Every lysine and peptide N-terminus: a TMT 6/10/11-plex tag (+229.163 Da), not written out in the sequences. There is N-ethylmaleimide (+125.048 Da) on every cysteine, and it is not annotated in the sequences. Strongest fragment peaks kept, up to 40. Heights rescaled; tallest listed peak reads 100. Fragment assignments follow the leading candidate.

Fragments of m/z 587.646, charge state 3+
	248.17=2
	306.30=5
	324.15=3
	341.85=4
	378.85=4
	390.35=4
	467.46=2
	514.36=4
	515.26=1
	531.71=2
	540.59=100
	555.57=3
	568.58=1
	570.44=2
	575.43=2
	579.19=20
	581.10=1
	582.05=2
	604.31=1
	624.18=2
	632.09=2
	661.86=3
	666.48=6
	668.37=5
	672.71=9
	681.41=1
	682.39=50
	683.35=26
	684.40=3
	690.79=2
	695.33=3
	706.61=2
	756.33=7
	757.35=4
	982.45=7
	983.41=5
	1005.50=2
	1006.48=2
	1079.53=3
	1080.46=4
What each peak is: y7 at 756.33, y7++ at 378.85, y9 at 982.45, y10 at 1079.53, y10++ at 540.59, b4 at 514.36, b6 at 682.39, b9 at 1005.50, b4 M+1 at 515.26, b6 M+1 at 683.35, y7 M+1 at 757.35, y9 M+1 at 983.41
Peptide matches:
- GLGGPAPPEPDSGPQR, 0.90
Modifications: only the fixed ones; Calculated monoisotopic mass: 1759.9056 Da; Residues the ladder does not order: G1-G4, P5-A6, P8-E9, P10-R16

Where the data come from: The sample under study is from Mus musculus. Proteins were proteolysed with trypsin. Recorded with CID fragmentation (instrument: LTQ Orbitrap Velos). Fragment tolerance: 0.5 m/z.